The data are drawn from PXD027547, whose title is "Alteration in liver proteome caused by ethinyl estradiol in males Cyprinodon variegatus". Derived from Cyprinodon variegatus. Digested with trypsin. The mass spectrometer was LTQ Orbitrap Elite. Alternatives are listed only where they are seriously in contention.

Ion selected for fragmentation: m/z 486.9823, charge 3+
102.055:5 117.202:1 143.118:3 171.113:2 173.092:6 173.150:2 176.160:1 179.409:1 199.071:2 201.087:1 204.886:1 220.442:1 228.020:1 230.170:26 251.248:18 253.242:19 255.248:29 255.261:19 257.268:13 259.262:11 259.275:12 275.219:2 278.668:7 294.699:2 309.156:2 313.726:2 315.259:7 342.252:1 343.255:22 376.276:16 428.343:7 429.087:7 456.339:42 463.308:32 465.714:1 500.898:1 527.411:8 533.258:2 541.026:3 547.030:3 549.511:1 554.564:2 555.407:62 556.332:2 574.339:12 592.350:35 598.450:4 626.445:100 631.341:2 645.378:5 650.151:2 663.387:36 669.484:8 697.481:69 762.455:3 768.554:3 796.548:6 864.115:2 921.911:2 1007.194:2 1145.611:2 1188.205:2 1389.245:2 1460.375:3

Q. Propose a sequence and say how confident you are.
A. (+229.16)-LIVAAVAESK(+229.16)
Confidence: 99%
Other possibilities: nothing close

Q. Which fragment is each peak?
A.
376.28	y1
463.31	y2
592.35	y3
663.39	y4
762.46	y5
343.26	b1
456.34	b2
555.41	b3
626.45	b4
697.48	b5
796.55	b6
574.34	y3-H2O
645.38	y4-H2O
315.26	a1
428.34	a2
527.41	a3
598.45	a4
669.48	a5
768.55	a6
143.12	int VA-CO
171.11	int VA
173.09	int AE-CO
201.09	int AE
102.06	imm E
230.17	cleaved tag

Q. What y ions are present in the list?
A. y1, y2, y3, y4 and y5.